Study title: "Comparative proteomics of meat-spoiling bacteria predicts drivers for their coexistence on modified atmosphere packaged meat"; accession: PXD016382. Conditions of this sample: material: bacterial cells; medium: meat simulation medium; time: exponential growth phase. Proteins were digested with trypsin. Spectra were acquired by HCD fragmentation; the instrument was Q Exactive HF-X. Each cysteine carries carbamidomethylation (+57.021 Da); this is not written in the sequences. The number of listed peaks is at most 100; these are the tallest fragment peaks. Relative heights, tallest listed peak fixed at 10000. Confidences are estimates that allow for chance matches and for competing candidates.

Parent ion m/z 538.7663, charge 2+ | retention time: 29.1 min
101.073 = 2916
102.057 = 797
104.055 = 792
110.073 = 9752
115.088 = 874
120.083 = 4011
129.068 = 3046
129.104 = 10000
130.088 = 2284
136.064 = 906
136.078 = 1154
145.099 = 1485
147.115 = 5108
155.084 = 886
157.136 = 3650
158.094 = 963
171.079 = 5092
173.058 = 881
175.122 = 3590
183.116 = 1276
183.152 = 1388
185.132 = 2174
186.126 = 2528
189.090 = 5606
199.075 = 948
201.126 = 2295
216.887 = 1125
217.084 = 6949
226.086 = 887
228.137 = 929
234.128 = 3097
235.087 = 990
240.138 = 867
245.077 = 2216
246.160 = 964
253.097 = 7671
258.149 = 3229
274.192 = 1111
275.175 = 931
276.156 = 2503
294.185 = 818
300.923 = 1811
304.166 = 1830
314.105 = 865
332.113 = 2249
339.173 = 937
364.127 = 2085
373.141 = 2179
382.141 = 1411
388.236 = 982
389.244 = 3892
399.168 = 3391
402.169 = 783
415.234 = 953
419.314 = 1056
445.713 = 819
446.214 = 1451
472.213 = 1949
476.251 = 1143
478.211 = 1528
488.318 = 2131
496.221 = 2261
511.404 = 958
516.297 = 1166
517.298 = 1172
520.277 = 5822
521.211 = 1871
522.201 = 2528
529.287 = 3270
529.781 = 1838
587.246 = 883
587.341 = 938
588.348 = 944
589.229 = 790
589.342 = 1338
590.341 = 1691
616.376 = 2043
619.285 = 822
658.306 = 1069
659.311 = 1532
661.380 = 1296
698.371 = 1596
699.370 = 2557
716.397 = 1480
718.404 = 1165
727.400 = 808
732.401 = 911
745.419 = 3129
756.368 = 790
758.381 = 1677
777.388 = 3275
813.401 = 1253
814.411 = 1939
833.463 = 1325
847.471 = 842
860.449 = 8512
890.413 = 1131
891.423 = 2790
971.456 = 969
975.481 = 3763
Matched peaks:
147.115 → y1
276.156 → y2
389.244 → y3
488.318 → y4
616.376 → y5
745.419 → y6
860.449 → y7
975.481 → y8
217.084 → b2
332.113 → b3
129.104 → y1-H2O
130.088 → y1-NH3
258.149 → y2-H2O
199.075 → b2-H2O
314.105 → b3-H2O
189.090 → a2
373.141 → internal DEQ
472.213 → internal DEQV
101.073 → Q immonium
102.057 → E immonium
Best hit: TDDEQVIEK
Confidence in the match: 99%
Also possible: -
Theoretical neutral mass: 1075.5033 Da
Bond coverage: 8 of 8
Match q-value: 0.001
From protein: Polyketide cyclase (CNY62_03600, A0A291BWF3)
Position in protein: 28-36
Protein's organism: Brochothrix thermosphacta
Precursor neutral mass: 1075.518 Da
Order not fixed by the main ion series: none